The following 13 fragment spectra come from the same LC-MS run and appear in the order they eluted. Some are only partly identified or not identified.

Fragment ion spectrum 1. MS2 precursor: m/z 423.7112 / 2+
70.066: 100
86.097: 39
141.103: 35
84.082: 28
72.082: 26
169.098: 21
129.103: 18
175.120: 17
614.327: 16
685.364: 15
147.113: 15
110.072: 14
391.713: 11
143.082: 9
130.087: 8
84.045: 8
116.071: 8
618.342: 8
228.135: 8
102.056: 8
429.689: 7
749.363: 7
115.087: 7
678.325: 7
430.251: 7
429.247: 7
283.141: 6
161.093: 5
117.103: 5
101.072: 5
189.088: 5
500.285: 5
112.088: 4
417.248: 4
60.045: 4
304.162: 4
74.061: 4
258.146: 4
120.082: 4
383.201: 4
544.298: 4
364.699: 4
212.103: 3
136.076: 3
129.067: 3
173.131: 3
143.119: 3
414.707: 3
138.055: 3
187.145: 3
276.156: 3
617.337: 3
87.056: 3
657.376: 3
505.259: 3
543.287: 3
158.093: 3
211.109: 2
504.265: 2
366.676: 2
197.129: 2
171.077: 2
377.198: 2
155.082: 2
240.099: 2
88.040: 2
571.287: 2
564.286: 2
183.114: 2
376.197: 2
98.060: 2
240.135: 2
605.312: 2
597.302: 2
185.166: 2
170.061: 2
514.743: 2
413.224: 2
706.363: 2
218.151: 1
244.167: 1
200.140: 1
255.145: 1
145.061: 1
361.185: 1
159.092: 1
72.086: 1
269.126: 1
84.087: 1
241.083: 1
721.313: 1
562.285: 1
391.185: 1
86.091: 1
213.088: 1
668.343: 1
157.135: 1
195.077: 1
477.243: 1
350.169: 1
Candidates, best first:
  PANM(ox)LER - very likely, 85%
Formula: C34H59N11O12S | Calculated mass: 845.4065 Da | Error: +1.5 ppm | Cleavages seen: 6 of 6 | Measured neutral mass: 845.408 Da
Explained peaks: 70.066 (P immonium) | 84.045 (E-H2O immonium) | 86.097 (L/I immonium) | 87.056 (N immonium) | 102.056 (E immonium) | 112.088 (R-NH3 immonium) | 141.103 (a2) | 158.093 (y1-NH3) | 169.098 (b2) | 175.120 (y1) | 255.145 (a3) | 283.141 (b3) | 304.162 (y2) | 366.676 (y6-NH3^2) | 391.713 (p-CH4SO^2) | 414.707 (p-H2O^2) | 417.248 (y3) | 500.285 (y4-CH4SO) | 564.286 (y4) | 614.327 (y5-CH4SO) | 678.325 (y5) | 685.364 (y6-CH4SO) | 749.363 (y6)

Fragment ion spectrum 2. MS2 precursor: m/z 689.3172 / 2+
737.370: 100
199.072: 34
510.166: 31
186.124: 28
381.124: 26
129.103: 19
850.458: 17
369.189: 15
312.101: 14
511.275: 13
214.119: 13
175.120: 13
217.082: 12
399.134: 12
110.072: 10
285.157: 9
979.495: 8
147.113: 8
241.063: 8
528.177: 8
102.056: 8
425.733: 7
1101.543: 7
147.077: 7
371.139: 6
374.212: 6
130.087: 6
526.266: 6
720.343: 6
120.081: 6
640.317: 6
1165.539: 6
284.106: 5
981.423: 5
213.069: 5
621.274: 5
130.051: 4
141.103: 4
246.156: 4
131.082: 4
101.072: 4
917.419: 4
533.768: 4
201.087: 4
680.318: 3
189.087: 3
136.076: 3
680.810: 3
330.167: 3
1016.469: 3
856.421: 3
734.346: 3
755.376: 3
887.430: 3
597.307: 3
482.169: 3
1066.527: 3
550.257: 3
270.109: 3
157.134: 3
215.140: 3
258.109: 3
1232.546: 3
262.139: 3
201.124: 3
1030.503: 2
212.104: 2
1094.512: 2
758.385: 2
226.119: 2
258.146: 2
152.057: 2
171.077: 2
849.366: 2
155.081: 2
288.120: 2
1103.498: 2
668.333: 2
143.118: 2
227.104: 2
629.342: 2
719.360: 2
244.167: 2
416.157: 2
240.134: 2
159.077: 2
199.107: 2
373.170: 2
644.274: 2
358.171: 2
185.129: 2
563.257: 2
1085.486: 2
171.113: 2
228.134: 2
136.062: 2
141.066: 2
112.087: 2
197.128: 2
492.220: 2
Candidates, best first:
  C(pyrocam)PASELPEHQAR - likely, 75%
Measured neutral mass: 1376.620 Da
Explained peaks: 101.072 (Q immonium) | 102.056 (E immonium) | 110.072 (H immonium) | 112.087 (R-NH3 immonium) | 131.082 (int AS-CO) | 141.066 (int AS-H2O) | 159.077 (int AS) | 175.120 (y1) | 189.087 (int SE-CO) | 199.072 (int SE-H2O) | 199.107 (int PE-CO) | 213.069 (a2) | 217.082 (int SE) | 227.104 (int PE) | 241.063 (b2) | 246.156 (y2) | 270.109 (int ASE-H2O) | 284.106 (a3) | 288.120 (int ASE) | 312.101 (b3) | 330.167 (int SEL) | 369.189 (y6^2) | 371.139 (a4) | 374.212 (y3) | 381.124 (b4-H2O) | 399.134 (b4) | 425.733 (y7^2) | 492.220 (int PEHQ) | 510.166 (b5-H2O) | 511.275 (y4) | 528.177 (b5) | 533.768 (y9^2) | 563.257 (int PEHQA) | 640.317 (y5) | 680.318 (p-H2O^2) | 680.810 (p-NH3^2) | 719.360 (y6-H2O) | 720.343 (y6-NH3) | 737.370 (y6) | 850.458 (y7) | 979.495 (y8) | 1066.527 (y9)

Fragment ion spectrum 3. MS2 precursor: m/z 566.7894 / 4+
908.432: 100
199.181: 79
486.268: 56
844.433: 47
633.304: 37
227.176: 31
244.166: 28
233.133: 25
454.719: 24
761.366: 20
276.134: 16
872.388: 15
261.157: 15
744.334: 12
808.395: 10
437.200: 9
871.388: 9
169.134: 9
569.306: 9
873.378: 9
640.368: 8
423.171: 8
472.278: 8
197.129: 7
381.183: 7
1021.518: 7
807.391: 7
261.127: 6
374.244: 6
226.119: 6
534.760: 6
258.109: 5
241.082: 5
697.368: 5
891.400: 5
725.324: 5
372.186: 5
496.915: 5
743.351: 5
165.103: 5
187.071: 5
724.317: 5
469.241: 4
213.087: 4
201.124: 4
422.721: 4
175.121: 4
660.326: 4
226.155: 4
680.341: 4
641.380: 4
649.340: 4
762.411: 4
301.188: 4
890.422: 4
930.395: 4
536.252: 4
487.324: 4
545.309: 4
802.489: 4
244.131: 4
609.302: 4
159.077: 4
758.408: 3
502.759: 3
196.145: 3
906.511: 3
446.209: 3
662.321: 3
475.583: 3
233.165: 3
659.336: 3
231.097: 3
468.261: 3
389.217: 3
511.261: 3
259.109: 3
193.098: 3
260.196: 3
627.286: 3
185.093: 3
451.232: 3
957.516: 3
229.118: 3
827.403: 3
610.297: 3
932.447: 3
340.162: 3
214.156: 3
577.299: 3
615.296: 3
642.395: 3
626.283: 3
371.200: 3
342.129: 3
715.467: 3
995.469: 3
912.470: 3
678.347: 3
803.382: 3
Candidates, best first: not identified
Measured neutral mass: 2263.128 Da

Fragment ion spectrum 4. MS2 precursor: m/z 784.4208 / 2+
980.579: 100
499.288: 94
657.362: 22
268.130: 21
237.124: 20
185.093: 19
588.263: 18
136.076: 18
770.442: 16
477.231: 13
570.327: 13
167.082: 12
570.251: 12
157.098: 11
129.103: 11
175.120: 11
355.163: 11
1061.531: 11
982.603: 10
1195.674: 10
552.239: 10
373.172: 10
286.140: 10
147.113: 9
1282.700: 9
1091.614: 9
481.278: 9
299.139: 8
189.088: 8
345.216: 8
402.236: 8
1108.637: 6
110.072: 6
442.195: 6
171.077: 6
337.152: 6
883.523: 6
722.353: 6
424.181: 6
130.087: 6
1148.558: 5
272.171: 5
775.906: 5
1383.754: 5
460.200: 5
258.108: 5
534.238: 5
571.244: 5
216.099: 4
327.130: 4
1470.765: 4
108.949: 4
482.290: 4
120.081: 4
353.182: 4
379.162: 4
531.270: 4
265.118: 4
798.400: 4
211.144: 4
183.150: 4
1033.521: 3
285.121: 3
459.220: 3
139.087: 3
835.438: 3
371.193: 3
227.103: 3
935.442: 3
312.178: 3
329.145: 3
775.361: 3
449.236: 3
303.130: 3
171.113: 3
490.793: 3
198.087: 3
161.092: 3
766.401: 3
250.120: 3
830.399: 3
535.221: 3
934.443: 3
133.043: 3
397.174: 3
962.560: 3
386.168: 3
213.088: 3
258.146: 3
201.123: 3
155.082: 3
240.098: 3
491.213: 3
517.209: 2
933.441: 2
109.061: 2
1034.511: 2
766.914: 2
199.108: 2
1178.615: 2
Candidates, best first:
  PSTSSQPILSAPGPTK - near certain, 99%
Formula: C68H114N18O24 | Calculated mass: 1566.8253 Da | Error: +1.1 ppm | Cleavages seen: 13 of 15 | Measured neutral mass: 1566.827 Da
Explained peaks: 129.103 (y1-H2O) | 130.087 (y1-NH3) | 147.113 (y1) | 155.082 (int PG) | 157.098 (a2) | 161.092 (int ST-CO) | 167.082 (b2-H2O) | 171.077 (int ST-H2O) | 171.113 (int PT-CO) | 183.150 (int PI-CO) | 185.093 (b2) | 189.088 (int ST) | 198.087 (int SQ-H2O) | 199.108 (int PT) | 201.123 (int LS) | 211.144 (int PI) | 216.099 (int SQ) | 258.146 (a3) | 268.130 (b3-H2O) | 285.121 (int SSQ-H2O) | 286.140 (b3) | 303.130 (int SSQ) | 345.216 (y3) | 353.182 (int PGPT) | 355.163 (b4-H2O) | 373.172 (b4) | 402.236 (y4) | 442.195 (b5-H2O) | 460.200 (b5) | 481.278 (y5-H2O) | 490.793 (y10^2) | 499.288 (y5) | 570.251 (b6-H2O) | 570.327 (y6) | 571.244 (b6-NH3) | 588.263 (b6) | 657.362 (y7) | 770.442 (y8) | 775.906 (p-NH3^2) | 798.400 (b8) | 883.523 (y9) | 962.560 (y10-H2O) | 980.579 (y10) | 1091.614 (y11-NH3) | 1108.637 (y11) | 1195.674 (y12) | 1282.700 (y13) | 1383.754 (y14)

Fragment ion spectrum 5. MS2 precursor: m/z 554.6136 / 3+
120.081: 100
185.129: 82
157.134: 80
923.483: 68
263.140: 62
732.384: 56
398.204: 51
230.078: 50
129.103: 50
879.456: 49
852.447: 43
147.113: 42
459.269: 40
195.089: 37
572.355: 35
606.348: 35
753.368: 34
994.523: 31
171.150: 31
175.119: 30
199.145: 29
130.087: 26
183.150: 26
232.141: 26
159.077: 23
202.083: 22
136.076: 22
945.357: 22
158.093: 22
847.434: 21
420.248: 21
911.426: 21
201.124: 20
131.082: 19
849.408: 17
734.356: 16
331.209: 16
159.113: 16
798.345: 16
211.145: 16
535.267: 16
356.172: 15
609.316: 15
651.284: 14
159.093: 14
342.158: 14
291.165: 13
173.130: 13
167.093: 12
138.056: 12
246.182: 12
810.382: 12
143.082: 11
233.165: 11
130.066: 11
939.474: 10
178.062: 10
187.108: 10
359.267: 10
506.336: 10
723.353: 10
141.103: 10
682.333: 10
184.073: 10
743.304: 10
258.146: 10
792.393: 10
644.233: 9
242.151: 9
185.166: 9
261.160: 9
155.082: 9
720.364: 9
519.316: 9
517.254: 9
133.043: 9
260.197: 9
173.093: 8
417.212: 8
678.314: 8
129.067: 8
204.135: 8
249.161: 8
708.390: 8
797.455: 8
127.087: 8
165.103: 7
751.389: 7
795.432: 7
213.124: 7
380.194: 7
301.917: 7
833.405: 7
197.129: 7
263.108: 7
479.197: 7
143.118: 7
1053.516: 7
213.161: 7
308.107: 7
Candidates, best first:
  GHFGPINSVAFHPD(-h2o)GK - very likely, 90%
Formula: C77H108N22O20 | Calculated mass: 1660.8110 Da | Error: +4.8 ppm | Cleavages seen: 11 of 15 | Measured neutral mass: 1660.819 Da
Explained peaks: 120.081 (F immonium) | 129.103 (y1-H2O) | 130.087 (y1-NH3) | 147.113 (y1) | 167.093 (a2) | 187.108 (y2-NH3) | 195.089 (b2) | 204.135 (y2) | 258.146 (int SVA) | 342.158 (b3) | 356.172 (int AFH) | 380.194 (y4-H2O) | 398.204 (y4) | 517.254 (y5-H2O) | 535.267 (y5) | 609.316 (b6) | 682.333 (y6) | 723.353 (b7) | 753.368 (y7) | 852.447 (y8) | 939.474 (y9) | 1053.516 (y10)

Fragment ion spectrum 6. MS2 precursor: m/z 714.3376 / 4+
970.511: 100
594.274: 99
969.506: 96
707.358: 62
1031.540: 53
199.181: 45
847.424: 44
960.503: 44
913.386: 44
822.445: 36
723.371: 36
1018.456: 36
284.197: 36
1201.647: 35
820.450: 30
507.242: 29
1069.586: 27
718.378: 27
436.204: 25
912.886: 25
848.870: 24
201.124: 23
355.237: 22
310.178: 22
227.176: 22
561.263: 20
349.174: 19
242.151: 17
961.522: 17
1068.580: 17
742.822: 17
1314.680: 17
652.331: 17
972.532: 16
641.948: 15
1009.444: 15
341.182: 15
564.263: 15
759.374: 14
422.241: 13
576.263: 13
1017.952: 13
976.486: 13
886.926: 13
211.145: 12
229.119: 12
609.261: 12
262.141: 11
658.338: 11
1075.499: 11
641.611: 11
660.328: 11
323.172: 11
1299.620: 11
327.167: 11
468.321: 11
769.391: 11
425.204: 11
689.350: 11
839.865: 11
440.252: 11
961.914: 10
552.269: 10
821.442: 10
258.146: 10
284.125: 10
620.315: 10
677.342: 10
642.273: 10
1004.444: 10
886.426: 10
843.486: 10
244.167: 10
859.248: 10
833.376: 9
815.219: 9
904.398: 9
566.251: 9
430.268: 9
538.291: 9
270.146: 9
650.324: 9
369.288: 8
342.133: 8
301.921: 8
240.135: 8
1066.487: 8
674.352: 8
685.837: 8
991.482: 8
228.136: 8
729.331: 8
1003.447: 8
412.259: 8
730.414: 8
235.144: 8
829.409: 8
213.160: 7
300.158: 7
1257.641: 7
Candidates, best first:
  LPGHAGSINEVAFHPDEPIIISASSDK with an iron(III) ion in place of three protons (+52.911 Da) (unlocalised) - toss-up, 40%
Measured neutral mass: 2853.321 Da
Explained peaks: 211.145 (b2) | 240.135 (int GSI-H2O) | 258.146 (int GSI) | 262.141 (y2) | 300.158 (int EVA) | 349.174 (y3) | 436.204 (y4) | 507.242 (y5) | 576.263 (y6-H2O) | 594.274 (y6) | 620.315 (b7) | 689.350 (y7-H2O) | 707.358 (y7) | 820.450 (y8) | 912.886 (b17^2) | 913.386 (b17^2 isotope) | 976.486 (b10) | 1004.444 (y18^2) | 1009.444 (b19-NH3^2) | 1017.952 (b19^2)

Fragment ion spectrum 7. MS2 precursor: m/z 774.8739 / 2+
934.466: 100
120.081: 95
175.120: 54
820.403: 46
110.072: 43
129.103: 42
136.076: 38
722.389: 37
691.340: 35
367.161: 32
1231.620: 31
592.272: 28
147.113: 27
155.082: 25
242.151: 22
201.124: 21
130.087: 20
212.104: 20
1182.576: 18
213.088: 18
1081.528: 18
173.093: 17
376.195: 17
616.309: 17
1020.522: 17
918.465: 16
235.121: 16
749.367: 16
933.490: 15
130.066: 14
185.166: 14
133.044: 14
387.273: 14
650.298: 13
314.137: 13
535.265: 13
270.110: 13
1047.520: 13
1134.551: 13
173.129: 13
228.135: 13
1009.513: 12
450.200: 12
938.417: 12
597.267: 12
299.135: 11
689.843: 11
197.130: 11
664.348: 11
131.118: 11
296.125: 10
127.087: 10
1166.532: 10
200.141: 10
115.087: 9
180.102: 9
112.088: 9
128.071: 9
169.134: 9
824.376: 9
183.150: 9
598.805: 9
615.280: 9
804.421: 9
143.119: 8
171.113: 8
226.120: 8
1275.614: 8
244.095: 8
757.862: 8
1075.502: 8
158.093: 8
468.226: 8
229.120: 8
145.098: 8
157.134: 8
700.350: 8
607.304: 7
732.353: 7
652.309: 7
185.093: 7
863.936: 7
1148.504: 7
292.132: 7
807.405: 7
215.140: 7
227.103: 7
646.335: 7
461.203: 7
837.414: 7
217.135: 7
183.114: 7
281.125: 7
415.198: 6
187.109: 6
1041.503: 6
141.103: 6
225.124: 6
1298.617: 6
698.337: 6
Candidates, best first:
  PGPDTFPDYGDVLR - near certain, 99%
Formula: C70H101N17O23 | Calculated mass: 1547.7256 Da | Error: +4.9 ppm | Cleavages seen: 8 of 13 | Measured neutral mass: 1547.733 Da
Explained peaks: 112.088 (R-NH3 immonium) | 120.081 (F immonium) | 127.087 (a2) | 136.076 (Y immonium) | 155.082 (b2) | 158.093 (y1-NH3) | 175.120 (y1) | 270.110 (int GPD) | 296.125 (int PDT-H2O) | 314.137 (int PDT) | 367.161 (b4) | 387.273 (y3) | 450.200 (b5-H2O) | 461.203 (int PDTF) | 597.267 (b6-H2O) | 615.280 (b6) | 722.389 (y6) | 837.414 (y7) | 934.466 (y8) | 1081.528 (y9) | 1182.576 (y10)

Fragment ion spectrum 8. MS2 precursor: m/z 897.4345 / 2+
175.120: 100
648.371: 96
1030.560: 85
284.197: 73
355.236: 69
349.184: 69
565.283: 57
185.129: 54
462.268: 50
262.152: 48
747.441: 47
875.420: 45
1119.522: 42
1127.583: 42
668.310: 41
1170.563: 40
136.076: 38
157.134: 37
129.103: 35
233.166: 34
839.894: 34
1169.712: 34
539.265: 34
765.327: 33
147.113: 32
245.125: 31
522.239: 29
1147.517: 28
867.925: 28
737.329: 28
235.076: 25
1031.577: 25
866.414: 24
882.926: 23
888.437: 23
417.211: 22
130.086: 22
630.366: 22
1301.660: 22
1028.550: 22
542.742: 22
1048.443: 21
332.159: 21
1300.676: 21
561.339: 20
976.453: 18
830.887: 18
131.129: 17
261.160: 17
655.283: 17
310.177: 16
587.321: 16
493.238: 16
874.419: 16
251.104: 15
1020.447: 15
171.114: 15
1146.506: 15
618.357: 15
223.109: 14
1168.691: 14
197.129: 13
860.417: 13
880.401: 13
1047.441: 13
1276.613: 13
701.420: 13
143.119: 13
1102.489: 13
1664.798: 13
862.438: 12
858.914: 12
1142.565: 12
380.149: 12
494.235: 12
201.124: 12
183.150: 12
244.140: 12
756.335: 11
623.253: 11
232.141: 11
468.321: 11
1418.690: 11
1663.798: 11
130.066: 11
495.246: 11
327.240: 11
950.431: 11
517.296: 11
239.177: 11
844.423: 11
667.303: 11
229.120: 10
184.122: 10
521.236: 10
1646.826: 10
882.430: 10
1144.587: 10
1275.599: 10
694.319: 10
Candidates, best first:
  AIVAIENPADVSVISSR, carrying an iron(III) ion in place of three protons (+52.911 Da) at an undetermined site - very likely, 90%
Measured neutral mass: 1792.854 Da
Explained peaks: 157.134 (a2) | 175.120 (y1) | 185.129 (b2) | 244.140 (y2-H2O) | 245.125 (y2-NH3) | 262.152 (y2) | 284.197 (b3) | 327.240 (a4) | 332.159 (y3-NH3) | 349.184 (y3) | 355.236 (b4) | 462.268 (y4) | 468.321 (b5) | 561.339 (y5) | 630.366 (y6-H2O) | 648.371 (y6) | 747.441 (y7) | 888.437 (p-H2O^2) | 1030.560 (y10) | 1047.441 (b10) | 1127.583 (y11-NH3) | 1146.506 (b11)

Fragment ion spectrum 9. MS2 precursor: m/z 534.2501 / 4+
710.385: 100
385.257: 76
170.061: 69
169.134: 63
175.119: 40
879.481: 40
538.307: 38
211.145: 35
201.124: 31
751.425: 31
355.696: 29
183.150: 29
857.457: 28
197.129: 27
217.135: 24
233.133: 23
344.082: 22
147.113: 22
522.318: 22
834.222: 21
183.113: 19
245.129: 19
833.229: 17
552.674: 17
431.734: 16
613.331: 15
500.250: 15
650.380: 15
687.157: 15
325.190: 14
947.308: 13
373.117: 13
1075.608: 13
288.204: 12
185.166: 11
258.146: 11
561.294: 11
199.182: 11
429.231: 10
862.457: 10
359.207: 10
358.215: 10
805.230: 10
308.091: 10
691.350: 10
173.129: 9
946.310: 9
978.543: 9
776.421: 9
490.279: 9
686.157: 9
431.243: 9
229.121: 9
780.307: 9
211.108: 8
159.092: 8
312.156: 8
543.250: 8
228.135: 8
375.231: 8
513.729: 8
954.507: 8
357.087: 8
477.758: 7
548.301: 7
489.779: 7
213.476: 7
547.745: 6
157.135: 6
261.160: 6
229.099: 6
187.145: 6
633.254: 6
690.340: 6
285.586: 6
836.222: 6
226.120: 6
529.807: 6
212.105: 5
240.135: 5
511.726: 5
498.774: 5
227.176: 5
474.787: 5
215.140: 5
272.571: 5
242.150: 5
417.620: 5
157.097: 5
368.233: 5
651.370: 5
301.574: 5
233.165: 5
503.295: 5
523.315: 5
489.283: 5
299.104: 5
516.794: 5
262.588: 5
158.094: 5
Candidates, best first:
  M(ox)IPC(cam)DFLIPVQTQHPIR with an iron(III) ion in place of three protons (+52.911 Da) (unlocalised) - very likely, 90%
Measured neutral mass: 2132.971 Da
Explained peaks: 158.094 (y1-NH3) | 175.119 (y1) | 197.129 (b2-CH4SO) | 233.133 (a2) | 288.204 (y2) | 325.190 (int PVQ) | 359.207 (y9^3) | 368.233 (y3-NH3) | 385.257 (y3) | 431.243 (y7-H2O^2) | 431.734 (y7-NH3^2) | 489.779 (y8^2) | 522.318 (y4) | 538.307 (y9^2) | 650.380 (y5) | 686.157 (b5) | 751.425 (y6) | 805.230 (a6) | 833.229 (b6) | 862.457 (y7-NH3) | 879.481 (y7) | 946.310 (b7) | 978.543 (y8) | 1075.608 (y9)

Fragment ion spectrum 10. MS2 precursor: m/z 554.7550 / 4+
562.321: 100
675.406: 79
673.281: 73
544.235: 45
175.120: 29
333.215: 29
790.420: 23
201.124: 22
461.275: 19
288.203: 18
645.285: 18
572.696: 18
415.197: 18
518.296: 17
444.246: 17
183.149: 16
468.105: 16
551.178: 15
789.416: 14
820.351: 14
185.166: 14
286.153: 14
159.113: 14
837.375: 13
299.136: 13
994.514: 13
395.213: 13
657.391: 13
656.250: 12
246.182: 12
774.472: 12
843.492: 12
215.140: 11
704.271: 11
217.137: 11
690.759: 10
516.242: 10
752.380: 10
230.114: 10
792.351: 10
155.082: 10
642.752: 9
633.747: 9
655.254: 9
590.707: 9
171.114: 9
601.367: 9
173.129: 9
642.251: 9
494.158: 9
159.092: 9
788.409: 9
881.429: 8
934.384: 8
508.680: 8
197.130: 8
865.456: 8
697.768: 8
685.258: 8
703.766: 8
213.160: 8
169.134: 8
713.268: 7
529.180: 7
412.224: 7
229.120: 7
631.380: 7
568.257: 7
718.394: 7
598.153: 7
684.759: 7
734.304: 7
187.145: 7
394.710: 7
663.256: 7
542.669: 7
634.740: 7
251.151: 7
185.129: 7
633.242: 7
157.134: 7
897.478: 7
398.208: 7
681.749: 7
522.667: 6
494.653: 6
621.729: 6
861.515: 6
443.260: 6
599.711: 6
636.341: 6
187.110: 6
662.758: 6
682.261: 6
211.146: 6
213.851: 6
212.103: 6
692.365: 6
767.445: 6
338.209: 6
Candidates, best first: unknown
Measured neutral mass: 2214.991 Da

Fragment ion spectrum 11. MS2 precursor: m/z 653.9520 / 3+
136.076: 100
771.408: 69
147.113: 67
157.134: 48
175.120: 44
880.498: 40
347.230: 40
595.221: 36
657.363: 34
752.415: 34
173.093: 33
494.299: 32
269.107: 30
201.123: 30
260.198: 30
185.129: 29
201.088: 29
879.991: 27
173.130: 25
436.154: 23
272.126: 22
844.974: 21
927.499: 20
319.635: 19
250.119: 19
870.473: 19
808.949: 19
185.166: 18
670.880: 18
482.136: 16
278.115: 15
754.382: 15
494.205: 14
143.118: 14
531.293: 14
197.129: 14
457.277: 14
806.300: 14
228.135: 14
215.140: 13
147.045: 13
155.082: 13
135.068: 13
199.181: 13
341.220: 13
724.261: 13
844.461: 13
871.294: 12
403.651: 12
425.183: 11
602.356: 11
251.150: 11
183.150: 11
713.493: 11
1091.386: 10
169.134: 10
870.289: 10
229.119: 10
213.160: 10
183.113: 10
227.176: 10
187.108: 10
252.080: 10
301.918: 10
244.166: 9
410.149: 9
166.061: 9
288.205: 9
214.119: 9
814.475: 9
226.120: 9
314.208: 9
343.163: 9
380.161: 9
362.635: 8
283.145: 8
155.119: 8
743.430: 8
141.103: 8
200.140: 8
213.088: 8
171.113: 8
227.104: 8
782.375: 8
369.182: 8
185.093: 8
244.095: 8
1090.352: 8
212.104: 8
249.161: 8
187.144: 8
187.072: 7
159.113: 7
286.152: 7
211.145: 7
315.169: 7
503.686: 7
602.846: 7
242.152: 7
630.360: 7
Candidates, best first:
  IAQDLEM(ox)YGVNYFSIK + an iron(III) ion in place of three protons (+52.911 Da) (site open) - very likely, 90%
Measured neutral mass: 1958.834 Da
Explained peaks: 136.076 (Y immonium) | 147.113 (y1) | 157.134 (a2) | 185.129 (b2) | 260.198 (y2) | 347.230 (y3) | 425.183 (int NYF) | 494.299 (y4) | 657.363 (y5) | 754.382 (y6-NH3) | 771.408 (y6) | 870.289 (b7) | 870.473 (y7) | 927.499 (y8)

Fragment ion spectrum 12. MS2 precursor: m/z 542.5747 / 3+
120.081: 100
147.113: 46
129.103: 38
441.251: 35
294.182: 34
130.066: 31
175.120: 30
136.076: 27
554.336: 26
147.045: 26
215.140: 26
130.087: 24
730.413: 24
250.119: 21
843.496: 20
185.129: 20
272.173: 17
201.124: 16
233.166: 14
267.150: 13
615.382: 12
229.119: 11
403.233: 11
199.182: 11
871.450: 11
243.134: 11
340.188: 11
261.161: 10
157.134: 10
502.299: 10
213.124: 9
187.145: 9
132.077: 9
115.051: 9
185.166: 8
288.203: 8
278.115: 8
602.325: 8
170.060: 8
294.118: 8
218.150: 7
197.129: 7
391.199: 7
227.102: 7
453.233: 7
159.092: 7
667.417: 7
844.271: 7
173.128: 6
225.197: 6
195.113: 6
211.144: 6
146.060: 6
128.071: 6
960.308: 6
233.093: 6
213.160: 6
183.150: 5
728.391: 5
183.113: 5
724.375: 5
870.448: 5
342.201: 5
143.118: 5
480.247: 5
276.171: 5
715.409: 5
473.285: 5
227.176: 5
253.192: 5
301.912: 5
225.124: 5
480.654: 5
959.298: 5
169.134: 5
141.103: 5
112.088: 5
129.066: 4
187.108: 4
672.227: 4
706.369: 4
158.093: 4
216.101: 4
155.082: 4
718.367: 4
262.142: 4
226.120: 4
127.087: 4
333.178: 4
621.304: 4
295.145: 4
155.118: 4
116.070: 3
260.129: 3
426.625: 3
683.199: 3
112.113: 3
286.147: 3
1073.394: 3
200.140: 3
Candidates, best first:
  NYIVEDGDIIFFK with an iron(III) ion in place of three protons (+52.911 Da) (unlocalised) - very likely, 90%
Measured neutral mass: 1624.702 Da
Explained peaks: 120.081 (F immonium) | 129.103 (y1-H2O) | 130.087 (y1-NH3) | 136.076 (Y immonium) | 147.113 (y1) | 250.119 (a2) | 276.171 (y2-H2O) | 278.115 (b2) | 294.182 (y2) | 342.201 (int DII) | 391.199 (b3) | 441.251 (y3) | 554.336 (y4) | 667.417 (y5) | 672.227 (b5) | 844.271 (b7) | 959.298 (b8)

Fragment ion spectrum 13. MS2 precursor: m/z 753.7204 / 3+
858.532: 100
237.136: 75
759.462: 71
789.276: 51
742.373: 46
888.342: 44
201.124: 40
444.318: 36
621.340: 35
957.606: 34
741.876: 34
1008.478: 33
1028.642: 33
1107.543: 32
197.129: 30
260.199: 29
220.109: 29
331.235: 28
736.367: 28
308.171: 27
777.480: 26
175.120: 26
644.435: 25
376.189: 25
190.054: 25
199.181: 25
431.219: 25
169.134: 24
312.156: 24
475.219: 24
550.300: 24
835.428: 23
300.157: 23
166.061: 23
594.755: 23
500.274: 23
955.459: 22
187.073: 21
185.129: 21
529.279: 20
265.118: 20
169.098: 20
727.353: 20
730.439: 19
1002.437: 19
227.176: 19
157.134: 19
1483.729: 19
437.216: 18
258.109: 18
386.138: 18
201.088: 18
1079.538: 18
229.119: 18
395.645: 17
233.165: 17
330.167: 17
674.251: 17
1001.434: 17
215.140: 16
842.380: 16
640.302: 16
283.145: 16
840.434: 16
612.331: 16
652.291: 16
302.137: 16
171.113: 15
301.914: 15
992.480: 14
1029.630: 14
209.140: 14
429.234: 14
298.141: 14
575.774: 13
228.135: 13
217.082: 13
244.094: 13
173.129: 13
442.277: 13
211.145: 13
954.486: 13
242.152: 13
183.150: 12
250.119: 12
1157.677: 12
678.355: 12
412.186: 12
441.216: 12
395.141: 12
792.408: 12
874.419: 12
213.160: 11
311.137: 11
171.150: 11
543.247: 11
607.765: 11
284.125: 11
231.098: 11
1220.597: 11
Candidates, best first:
  VHAELADVLTEAVVDSILAIK with an iron(III) ion in place of three protons (+52.911 Da); the site is not settled - very likely, 90%
Measured neutral mass: 2258.139 Da
Explained peaks: 209.140 (a2) | 237.136 (b2) | 260.199 (y2) | 284.125 (int TEA-H2O) | 300.157 (int EAV) | 302.137 (int TEA) | 308.171 (b3) | 331.235 (y3) | 386.138 (b7-H2O^2) | 395.141 (b7^2) | 429.234 (int DSIL) | 437.216 (b4) | 444.318 (y4) | 550.300 (b5) | 621.340 (b6) | 644.435 (y6) | 759.462 (y7) | 789.276 (b7) | 858.532 (y8) | 888.342 (b8) | 957.606 (y9) | 1001.434 (b9) | 1002.437 (b9 isotope) | 1028.642 (y10) | 1157.677 (y11)

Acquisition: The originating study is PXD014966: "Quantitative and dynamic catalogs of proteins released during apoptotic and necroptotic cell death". The biological source of the sample is Homo sapiens. The study maps proteins released by human myeloid cells undergoing TNF-induced apoptosis or necroptosis using label-free proteomics in time-course experiments. These runs are total proteomes of cells treated with vehicle, a caspase inhibitor, or TNF plus a SMAC mimetic for 1 to 7 hours. Conditions of this sample: time: 1 h; method: label-free. For digestion, trypsin was used. The method of fragmentation was HCD.